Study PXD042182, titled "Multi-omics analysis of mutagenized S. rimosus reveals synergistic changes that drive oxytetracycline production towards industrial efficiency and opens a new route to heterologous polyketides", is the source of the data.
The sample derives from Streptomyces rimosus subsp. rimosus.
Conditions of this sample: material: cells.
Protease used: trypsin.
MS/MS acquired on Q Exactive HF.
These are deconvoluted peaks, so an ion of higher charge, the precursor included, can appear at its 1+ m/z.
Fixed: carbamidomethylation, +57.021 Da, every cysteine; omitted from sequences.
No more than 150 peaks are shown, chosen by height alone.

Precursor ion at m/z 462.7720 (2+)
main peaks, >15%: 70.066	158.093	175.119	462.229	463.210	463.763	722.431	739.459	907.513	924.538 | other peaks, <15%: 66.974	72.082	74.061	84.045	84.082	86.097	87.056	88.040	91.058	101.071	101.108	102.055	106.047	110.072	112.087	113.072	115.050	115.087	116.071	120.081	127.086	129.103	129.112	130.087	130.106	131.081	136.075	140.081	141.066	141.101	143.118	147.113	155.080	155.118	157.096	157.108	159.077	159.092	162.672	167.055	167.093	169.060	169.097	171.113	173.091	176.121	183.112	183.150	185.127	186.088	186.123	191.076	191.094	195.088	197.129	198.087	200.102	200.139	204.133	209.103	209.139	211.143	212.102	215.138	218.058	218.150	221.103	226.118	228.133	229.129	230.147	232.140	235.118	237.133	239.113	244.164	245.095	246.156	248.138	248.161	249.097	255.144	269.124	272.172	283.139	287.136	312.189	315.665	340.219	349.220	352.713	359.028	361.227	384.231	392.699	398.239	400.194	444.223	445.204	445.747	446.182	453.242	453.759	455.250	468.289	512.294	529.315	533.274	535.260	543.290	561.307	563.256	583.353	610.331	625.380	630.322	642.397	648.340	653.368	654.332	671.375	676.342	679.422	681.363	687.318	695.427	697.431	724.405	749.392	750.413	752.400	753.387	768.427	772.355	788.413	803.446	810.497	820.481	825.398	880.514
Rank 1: NAPLTRPR
P(correct): 0.99
Modifications: none
Error: -0.7 ppm
Share of listed intensity explained: 52%
Order not shown by the fragments: T5-R6
Matched peaks:
70.066  imm. P
74.061  imm. T
86.097  imm. L/I
87.056  a1
112.087  imm. R-NH3
129.112  imm. R
141.101  int(AP-CO)
157.108  y1-H2O
158.093  a2
169.060  b2-NH3
169.097  int(AP)
175.119  y1
176.121  y1 iso1
183.150  int(PL-CO)
186.088  b2
197.129  int(LT-H2O)
211.143  int(PL)
215.138  int(LT)
255.144  a3
272.172  y2
283.139  b3
312.189  int(PLT)
361.227  y6-H2O²⁺
453.759  precursor-H2O²⁺
468.289  int(PLTR)
512.294  y4-NH3
529.315  y4
625.380  y5-NH3
642.397  y5
653.368  b6
722.431  y6-NH3
739.459  y6
750.413  b7
810.497  y7
924.538  precursor